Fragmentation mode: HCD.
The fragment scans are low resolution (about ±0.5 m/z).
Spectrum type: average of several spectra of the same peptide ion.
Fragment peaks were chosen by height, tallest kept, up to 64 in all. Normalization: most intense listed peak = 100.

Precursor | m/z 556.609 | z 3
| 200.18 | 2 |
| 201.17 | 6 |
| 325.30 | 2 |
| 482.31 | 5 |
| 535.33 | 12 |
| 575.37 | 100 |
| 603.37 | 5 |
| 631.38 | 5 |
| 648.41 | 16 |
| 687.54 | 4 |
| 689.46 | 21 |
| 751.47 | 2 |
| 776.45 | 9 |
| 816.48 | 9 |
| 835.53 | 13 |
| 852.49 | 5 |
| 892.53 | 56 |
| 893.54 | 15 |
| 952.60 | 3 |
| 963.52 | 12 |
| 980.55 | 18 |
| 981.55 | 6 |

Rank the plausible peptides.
{"GPHENLQGFLDAVDR": "confident"}

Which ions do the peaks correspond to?
* 575.37 = y5
* 835.53 = y7
* 892.53 = y8
* 535.33 = b5
* 648.41 = b6
* 776.45 = b7
* 980.55 = b9
* 816.48 = b8-NH3
* 963.52 = b9-NH3
* 893.54 = y8 isotope
* 981.55 = b9 isotope

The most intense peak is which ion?
m/z 575.37 is due to y5, that is, the last 5 residues (DAVDR), charge 1+.

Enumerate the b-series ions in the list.
b5, b6, b7 and b9.

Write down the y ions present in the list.
y5, y7 and y8.

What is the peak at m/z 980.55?
That peak, m/z 980.55, is b9: the first 9 residues (GPHENLQGF), charge 1+.